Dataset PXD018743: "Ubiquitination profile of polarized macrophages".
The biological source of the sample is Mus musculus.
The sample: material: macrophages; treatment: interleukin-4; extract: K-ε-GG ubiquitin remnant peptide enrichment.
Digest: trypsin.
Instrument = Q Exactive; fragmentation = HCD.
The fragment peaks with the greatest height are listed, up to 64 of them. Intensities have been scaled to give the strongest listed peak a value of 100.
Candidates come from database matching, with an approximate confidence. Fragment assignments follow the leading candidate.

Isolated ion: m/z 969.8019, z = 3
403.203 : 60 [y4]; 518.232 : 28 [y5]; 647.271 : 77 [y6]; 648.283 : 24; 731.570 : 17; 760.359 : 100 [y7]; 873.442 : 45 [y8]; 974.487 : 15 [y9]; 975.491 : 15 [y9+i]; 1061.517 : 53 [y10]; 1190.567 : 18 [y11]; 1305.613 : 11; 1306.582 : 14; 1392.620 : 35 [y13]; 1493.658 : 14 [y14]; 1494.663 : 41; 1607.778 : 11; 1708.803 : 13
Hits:
1. TSNNSQVNK(gg)LTLTSDESTLIEDGNGR (confidence 90%)
Theoretical neutral mass: 2906.3853 Da | Precursor error: -0.5 ppm | Explained intensity: 78% | Taxon: Mus musculus | Neutral mass: 2906.384 Da | Order taken from the database: T1-L12, S14-D15, G23-R26